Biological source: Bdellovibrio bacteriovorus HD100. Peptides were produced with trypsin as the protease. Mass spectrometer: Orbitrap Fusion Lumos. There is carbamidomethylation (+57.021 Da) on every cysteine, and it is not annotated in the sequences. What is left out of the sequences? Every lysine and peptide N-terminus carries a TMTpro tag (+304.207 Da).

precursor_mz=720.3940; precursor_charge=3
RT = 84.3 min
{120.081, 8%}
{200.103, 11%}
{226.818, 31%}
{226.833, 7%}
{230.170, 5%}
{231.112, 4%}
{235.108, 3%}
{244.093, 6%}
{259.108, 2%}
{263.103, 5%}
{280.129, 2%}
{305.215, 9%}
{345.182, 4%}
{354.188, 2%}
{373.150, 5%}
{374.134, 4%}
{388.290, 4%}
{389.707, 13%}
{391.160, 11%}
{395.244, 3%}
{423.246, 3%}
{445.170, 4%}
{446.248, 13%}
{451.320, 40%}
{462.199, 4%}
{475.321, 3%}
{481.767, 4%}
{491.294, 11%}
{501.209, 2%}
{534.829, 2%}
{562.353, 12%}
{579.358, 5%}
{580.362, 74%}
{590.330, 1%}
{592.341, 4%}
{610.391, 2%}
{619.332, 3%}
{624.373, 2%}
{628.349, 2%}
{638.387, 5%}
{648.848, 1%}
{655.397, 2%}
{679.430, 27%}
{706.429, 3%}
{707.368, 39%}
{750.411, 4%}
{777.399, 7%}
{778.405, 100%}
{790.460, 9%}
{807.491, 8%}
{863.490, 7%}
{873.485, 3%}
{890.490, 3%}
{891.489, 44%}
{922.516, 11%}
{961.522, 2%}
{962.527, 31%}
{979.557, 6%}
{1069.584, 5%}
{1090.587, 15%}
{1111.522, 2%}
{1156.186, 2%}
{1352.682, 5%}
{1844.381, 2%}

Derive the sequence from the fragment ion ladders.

The precursor m/z of 720.3940 at charge 3+ translates to a neutral mass of 2158.160 Da.

y series from the C-terminal end, starting value H2O + H+ (19.018):
y1 451.320: +432.302 = K(+304.21)
y2 580.362: +129.042 = E
y3 679.430: +99.068 = V
y4 807.491: +128.061 = Q
y5 922.516: +115.025 = D
y6 1069.584: +147.068 = F
Last y -> MH+ (whole peptide): 1089.58 = residues not identified by this step

We read the b series from the N-terminus, starting from a proton (1.007):
b1 491.294: +490.287 = W with the terminal +304.21
b2 592.341: +101.047 = T
b3 707.368: +115.027 = D
b4 778.405: +71.037 = A
b5 891.489: +113.084 = L/I
b6 962.527: +71.038 = A
b7 1090.587: +128.060 = Q
b9 1352.682: +262.095 = maybe D + F, or M + M; order not shown

Sequence matched: WTDAIAQFDQVEK (theoretical mass 2158.156 Da). The ladders do not distinguish L from I.

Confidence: 99%
Assigned peaks: 120.081 is imm. F; 200.103 is internal AQ; 235.108 is internal FD-CO; 244.093 is internal DQ; 263.103 is internal FD; 305.215 is whole tag; 391.160 is internal QFD; 395.244 is y4-H2O++; 451.320 is y1; 462.199 is internal AQFD; 491.294 is b1; 562.353 is y2-H2O; 580.362 is y2; 592.341 is b2; 679.430 is y3; 707.368 is b3; 750.411 is a4; 778.405 is b4; 790.460 is y4-NH3; 807.491 is y4; 863.490 is a5; 873.485 is b5-H2O; 891.489 is b5; 922.516 is y5; 962.527 is b6; 1069.584 is y6; 1090.587 is b7; 1352.682 is b9